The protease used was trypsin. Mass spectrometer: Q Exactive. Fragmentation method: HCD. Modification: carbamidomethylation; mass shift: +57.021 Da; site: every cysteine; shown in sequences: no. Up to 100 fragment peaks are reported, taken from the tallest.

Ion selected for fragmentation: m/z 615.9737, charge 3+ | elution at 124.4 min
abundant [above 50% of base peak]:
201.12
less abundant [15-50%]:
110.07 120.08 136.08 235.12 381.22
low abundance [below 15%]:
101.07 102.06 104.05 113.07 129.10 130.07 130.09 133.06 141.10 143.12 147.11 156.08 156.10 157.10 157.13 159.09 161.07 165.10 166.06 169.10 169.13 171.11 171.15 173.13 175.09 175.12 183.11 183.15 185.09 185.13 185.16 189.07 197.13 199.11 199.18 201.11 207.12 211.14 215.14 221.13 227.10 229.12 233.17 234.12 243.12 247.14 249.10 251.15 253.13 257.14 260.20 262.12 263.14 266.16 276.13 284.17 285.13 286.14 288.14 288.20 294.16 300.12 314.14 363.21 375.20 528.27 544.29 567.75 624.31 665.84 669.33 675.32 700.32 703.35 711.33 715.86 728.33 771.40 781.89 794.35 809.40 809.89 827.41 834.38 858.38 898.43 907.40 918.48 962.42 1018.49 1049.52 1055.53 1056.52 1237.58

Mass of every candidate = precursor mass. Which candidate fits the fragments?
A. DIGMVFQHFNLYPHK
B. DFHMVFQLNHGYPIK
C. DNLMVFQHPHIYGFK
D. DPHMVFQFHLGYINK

A

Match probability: 99%
Marked peaks: [(101.07, "Q immonium"), (104.05, "M immonium"), (110.07, "H immonium"), (120.08, "F immonium"), (129.10, "y(1)-18"), (130.09, "y(1)-17"), (136.08, "Y immonium"), (143.12, "IG-28 internal"), (147.11, "y(1)"), (161.07, "GM-28 internal"), (171.11, "IG internal"), (189.07, "GM internal"), (201.12, "a(2)"), (207.12, "PH-28 internal"), (229.12, "b(2)"), (234.12, "FN-28 internal"), (235.12, "PH internal"), (247.14, "VF internal"), (257.14, "HF-28 internal"), (262.12, "FN internal"), (266.16, "y(2)-18"), (276.13, "FQ internal"), (284.17, "y(2)"), (285.13, "HF internal"), (286.14, "b(3)"), (288.14, "GMV internal"), (363.21, "y(3)-18"), (375.20, "VFQ internal"), (381.22, "y(3)"), (528.27, "y(8)(2+)"), (544.29, "y(4)"), (665.84, "y(10)(2+)"), (809.40, "y(13)(2+)"), (918.48, "y(7)"), (1055.53, "y(8)")]